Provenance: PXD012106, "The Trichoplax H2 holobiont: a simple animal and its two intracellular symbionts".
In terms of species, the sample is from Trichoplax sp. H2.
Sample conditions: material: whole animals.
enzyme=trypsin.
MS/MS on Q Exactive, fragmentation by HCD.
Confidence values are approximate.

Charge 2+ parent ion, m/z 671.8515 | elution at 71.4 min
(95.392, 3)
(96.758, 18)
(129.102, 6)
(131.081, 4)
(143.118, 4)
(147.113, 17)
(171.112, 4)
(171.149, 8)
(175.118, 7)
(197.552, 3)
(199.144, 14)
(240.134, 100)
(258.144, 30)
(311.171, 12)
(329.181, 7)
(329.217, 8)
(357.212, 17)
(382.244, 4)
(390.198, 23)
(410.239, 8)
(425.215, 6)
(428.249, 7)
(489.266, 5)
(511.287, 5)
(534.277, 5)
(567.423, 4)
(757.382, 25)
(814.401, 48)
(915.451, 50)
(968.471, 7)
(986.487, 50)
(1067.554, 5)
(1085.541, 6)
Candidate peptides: {"GTVVATGPGNVNEK": "99%"}
Modifications: none | Elemental formula: C56H95N17O21 | Bond coverage: 9 of 13 | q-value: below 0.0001 | Source protein: 10 kDa heat shock protein, mitochondrial (TRIADDRAFT_37293, B3RR12) | Position in protein: 42-55 | Residues the ladder does not order: G1-V3, P8-N10
Fragment assignments:
(95.392, 3) none
(96.758, 18) none
(129.102, 6) y1-H2O+
(131.081, 4) a2+
(143.118, 4) int. VA-CO
(147.113, 17) y1+
(171.112, 4) int. VA
(171.149, 8) int. VV-CO
(175.118, 7) none
(197.552, 3) none
(199.144, 14) int. VV
(240.134, 100) b3-H2O+
(258.144, 30) b3+
(311.171, 12) none
(329.181, 7) int. VATG
(329.217, 8) a4+
(357.212, 17) b4+
(382.244, 4) none
(390.198, 23) y3+
(410.239, 8) b5-H2O+
(425.215, 6) none
(428.249, 7) b5+
(489.266, 5) y4+
(511.287, 5) b6-H2O+
(534.277, 5) y11-H2O++
(567.423, 4) none
(757.382, 25) y7+
(814.401, 48) y8+
(915.451, 50) y9+
(968.471, 7) y10-H2O+
(986.487, 50) y10+
(1067.554, 5) b12+
(1085.541, 6) none